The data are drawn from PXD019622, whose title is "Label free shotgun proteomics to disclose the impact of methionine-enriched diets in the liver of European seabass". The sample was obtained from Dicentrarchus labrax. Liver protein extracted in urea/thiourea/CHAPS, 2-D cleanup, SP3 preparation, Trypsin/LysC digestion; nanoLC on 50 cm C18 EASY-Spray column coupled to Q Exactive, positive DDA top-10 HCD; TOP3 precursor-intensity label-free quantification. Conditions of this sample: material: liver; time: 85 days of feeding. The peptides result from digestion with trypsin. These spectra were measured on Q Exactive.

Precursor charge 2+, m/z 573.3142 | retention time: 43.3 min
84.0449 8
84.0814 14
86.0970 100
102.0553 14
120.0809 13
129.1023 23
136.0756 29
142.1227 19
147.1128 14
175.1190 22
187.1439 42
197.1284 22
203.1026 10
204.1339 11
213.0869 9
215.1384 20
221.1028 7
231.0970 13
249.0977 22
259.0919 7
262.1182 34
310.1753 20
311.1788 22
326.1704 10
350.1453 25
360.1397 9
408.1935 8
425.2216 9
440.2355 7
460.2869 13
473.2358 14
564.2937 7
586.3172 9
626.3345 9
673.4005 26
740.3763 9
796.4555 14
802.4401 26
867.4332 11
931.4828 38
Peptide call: LTEEVNATLR
Est. probability: 98%
Chemical formula: C48H84N14O18 | Error: +4.4 ppm | Explained intensity: 52% | Bond coverage: 5 of 9 | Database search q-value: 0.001 | Taxon: Dicentrarchus labrax
Fragment assignments: {"immonium E-H2O": 84.0449, "immonium L/I": 86.0970, "immonium E": 102.0553, "y1+": 175.1190, "a2+": 187.1439, "b2-H2O+": 197.1284, "internal TE-CO": 203.1026, "internal TE-H2O": 213.0869, "b2+": 215.1384, "internal TE": 231.0970, "internal EE": 259.0919, "b3-H2O+": 326.1704, "internal TEE": 360.1397, "y4+": 460.2869, "y6+": 673.4005, "y7+": 802.4401, "y8+": 931.4828}
Likely interfering peptide: RAYIAYELNSVQHR [z=3] - y3+ 440.2355, y5+ 626.3345, y6+ 740.3763, b7+ 867.4332